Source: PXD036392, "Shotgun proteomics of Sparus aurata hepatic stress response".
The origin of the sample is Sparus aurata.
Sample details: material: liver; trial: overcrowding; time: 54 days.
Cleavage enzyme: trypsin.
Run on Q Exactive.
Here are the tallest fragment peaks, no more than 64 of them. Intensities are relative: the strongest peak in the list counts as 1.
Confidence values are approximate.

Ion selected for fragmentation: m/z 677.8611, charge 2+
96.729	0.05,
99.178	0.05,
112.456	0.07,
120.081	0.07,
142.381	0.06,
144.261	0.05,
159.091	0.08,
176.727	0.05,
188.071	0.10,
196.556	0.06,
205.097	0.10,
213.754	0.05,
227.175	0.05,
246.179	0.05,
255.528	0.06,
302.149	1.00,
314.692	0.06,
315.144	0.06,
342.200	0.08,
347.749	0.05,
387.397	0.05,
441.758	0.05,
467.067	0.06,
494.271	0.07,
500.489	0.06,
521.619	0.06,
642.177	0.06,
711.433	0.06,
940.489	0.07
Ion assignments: 302.149 is y2, 205.097 is y1, 159.091 is Imm-W, 342.200 is b3, 940.489 is b8, 315.144 is int WQ, 227.175 is b2
Candidate sequences:
1) LLDWQGNIIPW [0.99]
Monoisotopic mass: 1353.7081 Da
Matched intensity: 52%
Bond coverage: 5 of 10
Source protein: Zgc:158868 (zgc:158868, A0A671Y4L5)
Taxon: Sparus aurata
Order taken from the database: W4-I8